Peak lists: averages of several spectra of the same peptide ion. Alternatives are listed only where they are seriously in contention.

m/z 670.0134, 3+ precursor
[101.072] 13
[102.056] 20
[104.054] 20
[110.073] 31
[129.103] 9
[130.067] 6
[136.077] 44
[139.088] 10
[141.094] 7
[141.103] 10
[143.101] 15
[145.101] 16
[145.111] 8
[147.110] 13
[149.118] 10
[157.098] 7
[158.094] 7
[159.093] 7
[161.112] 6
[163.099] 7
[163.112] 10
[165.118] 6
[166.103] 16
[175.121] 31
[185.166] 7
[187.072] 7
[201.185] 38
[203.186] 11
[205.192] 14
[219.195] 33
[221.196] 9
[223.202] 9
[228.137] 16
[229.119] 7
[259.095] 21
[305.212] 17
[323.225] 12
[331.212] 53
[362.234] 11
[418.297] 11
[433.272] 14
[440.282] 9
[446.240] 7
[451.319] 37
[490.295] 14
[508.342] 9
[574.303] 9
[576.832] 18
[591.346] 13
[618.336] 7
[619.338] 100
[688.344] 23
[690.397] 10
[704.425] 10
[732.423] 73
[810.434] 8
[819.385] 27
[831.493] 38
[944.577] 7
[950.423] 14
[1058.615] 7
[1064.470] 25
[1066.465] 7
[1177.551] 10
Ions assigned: 175.12 y1 +R, 331.21 y3 +GV, 446.24 y4 +D, 574.30 y5 +Q, 688.34 y6 +N, 819.39 y7 +M, 950.42 y8 +M, 1064.47 y9 +N, 1177.55 y10 +L, 362.23 b1 +[iTRAQ8plex]-G, 433.27 b2 +A, 490.30 b3 +G, 619.34 b4 +E, 732.42 b5 +I, 831.49 b6 +V, 944.58 b7 +L, 1058.62 b8 +N, 158.09 y1-NH3, 591.35 a4, 704.43 a5, 129.10 int(GV-CO), 157.10 int(GV), 187.07 int(GE), 228.14 int(LN), 440.28 int(IVLN), 101.07 immonium Q, 102.06 immonium E, 104.05 immonium M, 305.21 whole tag
Match: [iTRAQ8plex]-GAGEIVLNMMNQDGVR (99%)
Mods: an iTRAQ 8-plex tag on the N-terminus
Elemental formula: C76[13C]7H142N25[15N]O27S2
Backbone bonds with an ion: 14 of 15
Protein match: Imidazole glycerol phosphate synthase subunit HisF (hisF, P60664)
Species: Escherichia coli
Residues whose order the peaks leave open: G14-V15

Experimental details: The sample analysed here came from Escherichia coli. How were the ions fragmented? By HCD.